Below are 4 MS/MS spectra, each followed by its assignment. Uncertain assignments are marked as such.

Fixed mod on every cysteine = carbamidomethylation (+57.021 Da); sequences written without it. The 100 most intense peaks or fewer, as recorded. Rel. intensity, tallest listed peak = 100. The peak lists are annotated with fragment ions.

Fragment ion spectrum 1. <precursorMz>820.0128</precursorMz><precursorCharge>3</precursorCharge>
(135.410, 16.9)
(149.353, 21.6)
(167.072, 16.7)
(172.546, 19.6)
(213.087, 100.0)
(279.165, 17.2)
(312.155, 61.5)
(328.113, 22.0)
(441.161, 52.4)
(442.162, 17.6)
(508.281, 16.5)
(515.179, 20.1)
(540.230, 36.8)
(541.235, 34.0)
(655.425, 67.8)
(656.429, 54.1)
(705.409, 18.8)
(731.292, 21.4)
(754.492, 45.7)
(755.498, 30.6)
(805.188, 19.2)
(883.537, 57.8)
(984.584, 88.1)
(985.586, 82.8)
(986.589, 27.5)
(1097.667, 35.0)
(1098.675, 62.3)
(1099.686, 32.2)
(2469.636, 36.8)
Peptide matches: no confident match
Measured neutral mass: 2457.017 Da

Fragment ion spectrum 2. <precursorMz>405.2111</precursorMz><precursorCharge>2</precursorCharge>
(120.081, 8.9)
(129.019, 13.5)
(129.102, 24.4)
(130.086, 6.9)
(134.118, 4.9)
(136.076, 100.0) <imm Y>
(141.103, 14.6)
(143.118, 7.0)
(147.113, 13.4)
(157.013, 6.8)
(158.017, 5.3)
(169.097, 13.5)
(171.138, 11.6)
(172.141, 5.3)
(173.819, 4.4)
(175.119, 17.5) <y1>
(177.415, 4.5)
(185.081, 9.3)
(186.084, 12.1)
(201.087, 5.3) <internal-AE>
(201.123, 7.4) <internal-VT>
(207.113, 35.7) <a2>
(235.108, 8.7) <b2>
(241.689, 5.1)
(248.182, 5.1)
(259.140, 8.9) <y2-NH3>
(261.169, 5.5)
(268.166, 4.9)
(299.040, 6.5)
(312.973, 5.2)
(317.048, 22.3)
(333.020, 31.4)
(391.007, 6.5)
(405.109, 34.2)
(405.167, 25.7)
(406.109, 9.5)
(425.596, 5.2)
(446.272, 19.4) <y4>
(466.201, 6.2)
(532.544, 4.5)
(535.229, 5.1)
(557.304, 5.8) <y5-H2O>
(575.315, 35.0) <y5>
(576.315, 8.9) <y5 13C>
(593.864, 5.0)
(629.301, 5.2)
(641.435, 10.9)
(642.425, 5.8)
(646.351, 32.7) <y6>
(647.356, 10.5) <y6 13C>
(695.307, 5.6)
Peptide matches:
#1 YAEAVTR [fair]
Measured neutral mass: 808.408 Da

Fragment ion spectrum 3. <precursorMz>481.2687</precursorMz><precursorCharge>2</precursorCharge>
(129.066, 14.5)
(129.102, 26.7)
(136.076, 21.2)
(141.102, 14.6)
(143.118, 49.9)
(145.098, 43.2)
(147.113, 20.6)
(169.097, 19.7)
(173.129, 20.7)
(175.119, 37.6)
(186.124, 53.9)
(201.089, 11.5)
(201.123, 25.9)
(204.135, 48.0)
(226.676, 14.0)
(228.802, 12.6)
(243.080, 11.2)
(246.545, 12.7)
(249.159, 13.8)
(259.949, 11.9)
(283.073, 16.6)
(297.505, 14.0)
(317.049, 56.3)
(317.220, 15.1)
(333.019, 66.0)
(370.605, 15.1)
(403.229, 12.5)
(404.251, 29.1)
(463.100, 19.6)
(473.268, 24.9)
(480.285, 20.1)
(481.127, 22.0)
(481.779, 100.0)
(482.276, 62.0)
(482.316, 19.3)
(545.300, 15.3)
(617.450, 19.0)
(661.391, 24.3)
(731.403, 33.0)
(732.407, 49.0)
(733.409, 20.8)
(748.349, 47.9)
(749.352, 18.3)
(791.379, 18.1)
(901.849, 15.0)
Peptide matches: none found
Measured neutral mass: 960.523 Da

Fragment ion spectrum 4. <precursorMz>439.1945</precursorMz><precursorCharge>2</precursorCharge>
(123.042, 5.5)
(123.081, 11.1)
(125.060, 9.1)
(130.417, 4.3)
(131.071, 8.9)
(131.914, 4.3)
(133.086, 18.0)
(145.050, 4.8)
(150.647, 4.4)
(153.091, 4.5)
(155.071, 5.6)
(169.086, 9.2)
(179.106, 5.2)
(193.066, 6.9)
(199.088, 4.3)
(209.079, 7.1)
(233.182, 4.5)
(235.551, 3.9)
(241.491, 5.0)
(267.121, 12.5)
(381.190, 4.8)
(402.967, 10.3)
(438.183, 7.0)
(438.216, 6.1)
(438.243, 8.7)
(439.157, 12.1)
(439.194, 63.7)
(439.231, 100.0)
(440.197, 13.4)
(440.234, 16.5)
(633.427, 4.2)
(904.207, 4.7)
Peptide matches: no confident match
Measured neutral mass: 876.374 Da

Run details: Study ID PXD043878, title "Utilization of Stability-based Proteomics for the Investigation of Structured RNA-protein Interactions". The sample material stems from Homo sapiens. Experimental condition: strain: LNCaP; material: nuclear lysate. Protein cleavage by trypsin. Fragmentation: HCD; instrument: Orbitrap Exploris 480.